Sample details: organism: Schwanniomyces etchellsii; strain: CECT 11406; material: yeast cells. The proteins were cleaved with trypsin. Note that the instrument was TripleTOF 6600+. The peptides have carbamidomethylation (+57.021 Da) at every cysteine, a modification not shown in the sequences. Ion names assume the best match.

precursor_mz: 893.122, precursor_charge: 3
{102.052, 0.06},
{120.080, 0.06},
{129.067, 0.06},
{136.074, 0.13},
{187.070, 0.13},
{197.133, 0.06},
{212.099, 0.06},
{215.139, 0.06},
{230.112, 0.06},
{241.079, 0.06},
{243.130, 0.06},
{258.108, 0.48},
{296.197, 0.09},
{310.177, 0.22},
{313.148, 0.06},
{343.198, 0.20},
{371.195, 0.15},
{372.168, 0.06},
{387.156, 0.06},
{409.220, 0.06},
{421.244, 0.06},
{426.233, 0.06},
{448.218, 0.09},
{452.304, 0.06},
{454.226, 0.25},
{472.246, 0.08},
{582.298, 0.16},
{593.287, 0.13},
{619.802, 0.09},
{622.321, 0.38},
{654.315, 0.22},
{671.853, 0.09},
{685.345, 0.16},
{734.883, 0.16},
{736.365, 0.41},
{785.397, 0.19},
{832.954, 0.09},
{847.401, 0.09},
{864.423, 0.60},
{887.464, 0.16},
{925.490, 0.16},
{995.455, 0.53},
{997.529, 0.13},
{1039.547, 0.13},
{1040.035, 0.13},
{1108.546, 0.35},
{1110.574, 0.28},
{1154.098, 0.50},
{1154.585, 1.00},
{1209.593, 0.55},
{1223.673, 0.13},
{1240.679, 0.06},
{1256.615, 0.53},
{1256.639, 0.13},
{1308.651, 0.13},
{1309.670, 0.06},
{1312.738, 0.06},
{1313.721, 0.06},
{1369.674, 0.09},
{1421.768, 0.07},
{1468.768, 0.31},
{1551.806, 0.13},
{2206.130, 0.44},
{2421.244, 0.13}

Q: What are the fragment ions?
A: 129.067 b2; 136.074 immonium Y; 187.070 internal GE; 215.139 internal LT; 230.112 a3; 258.108 b3; 310.177 y2; 343.198 a4; 371.195 b4; 454.226 b5-H2O; 472.246 b5; 582.298 b6-H2O; 619.802 b11-H2O(2+); 622.321 y5; 685.345 b12(2+); 734.883 b13(2+); 736.365 y6; 785.397 b14(2+); 832.954 b15-H2O(2+); 847.401 y7-NH3; 864.423 y7; 995.455 y8; 1039.547 y17(2+); 1108.546 y9; 1154.098 y19(2+); 1209.593 y10; 1256.615 b11; 1308.651 y11; 1369.674 b12; 1421.768 y12; 1468.768 b13; 1551.806 b14-H2O; 2206.130 y18

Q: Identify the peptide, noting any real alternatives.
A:
* AGELTQEELERIVTIMQNPTNYK | almost certain